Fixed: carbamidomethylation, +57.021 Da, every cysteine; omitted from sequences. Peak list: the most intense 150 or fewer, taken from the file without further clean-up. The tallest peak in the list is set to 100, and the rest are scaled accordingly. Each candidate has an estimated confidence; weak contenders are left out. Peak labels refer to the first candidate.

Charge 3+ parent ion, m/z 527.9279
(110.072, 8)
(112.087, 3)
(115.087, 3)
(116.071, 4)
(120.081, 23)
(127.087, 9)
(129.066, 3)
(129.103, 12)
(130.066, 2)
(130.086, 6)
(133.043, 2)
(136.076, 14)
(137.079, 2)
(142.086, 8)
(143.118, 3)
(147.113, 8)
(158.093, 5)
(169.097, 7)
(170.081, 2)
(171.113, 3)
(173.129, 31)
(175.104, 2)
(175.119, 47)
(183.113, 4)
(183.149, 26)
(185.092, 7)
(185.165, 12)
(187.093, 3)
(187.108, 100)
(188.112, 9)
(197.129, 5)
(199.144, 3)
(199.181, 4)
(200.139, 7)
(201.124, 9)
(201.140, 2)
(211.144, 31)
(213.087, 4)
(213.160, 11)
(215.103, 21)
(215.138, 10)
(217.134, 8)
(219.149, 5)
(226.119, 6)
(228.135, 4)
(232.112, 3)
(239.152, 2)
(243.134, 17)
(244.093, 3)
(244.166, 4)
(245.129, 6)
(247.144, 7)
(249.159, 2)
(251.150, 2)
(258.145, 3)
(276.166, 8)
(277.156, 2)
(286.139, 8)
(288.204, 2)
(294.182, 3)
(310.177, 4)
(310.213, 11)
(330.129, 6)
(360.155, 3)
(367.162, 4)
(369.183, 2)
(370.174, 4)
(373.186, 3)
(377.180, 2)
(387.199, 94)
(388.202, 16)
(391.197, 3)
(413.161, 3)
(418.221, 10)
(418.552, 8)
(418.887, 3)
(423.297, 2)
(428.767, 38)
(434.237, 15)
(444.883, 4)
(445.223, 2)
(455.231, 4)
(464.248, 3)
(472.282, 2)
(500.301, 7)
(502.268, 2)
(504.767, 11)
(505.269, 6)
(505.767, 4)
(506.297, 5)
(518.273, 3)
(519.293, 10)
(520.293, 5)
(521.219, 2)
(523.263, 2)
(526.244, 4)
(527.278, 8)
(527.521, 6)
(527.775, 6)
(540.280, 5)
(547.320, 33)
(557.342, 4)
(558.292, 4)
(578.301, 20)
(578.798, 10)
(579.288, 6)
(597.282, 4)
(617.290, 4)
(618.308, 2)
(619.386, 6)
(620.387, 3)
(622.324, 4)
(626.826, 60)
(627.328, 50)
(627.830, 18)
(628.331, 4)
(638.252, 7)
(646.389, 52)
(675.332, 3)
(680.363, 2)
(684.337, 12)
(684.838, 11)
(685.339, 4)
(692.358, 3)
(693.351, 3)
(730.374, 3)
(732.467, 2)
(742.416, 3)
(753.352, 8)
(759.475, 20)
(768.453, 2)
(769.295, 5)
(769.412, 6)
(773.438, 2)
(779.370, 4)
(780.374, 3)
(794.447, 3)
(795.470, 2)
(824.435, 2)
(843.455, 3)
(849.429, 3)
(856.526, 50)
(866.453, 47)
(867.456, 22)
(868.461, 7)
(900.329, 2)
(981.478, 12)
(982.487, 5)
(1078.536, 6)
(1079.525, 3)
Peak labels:
* 112.087 = imm. R-NH3
* 120.081 = imm. F
* 158.093 = y1-NH3
* 175.119 = y1
* 187.108 = a2
* 188.112 = a2 13C
* 215.103 = b2
* 330.129 = b3
* 360.155 = internal DPF
* 367.162 = internal PGPD
* 370.174 = y3-NH3
* 377.180 = y7++
* 387.199 = y3
* 388.202 = y3 13C
* 418.221 = y11+++
* 418.552 = y11+++ 13C
* 418.887 = y11+++ 13C2
* 455.231 = y8++
* 500.301 = internal PFVR
* 504.767 = y9++
* 505.269 = y9++ 13C
* 505.767 = y9++ 13C2
* 578.301 = y10++
* 578.798 = y10++ 13C
* 618.308 = y11-NH3++
* 626.826 = y11++
* 627.328 = y11++ 13C
* 627.830 = y11++ 13C2
* 628.331 = y11++ 13C3
* 675.332 = y12-H2O++
* 684.337 = y12++
* 684.838 = y12++ 13C
* 685.339 = y12++ 13C2
* 753.352 = y7
Best candidate: DVDPFVRPGPDPDR - 0.99
Intensity explained: 41% | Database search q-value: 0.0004 | Observed mass: 1580.762 Da | Residues the ladder does not order: D1-V2, P8-D11, P12-D13

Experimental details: The proteins had been digested by trypsin. The fragments were produced by HCD.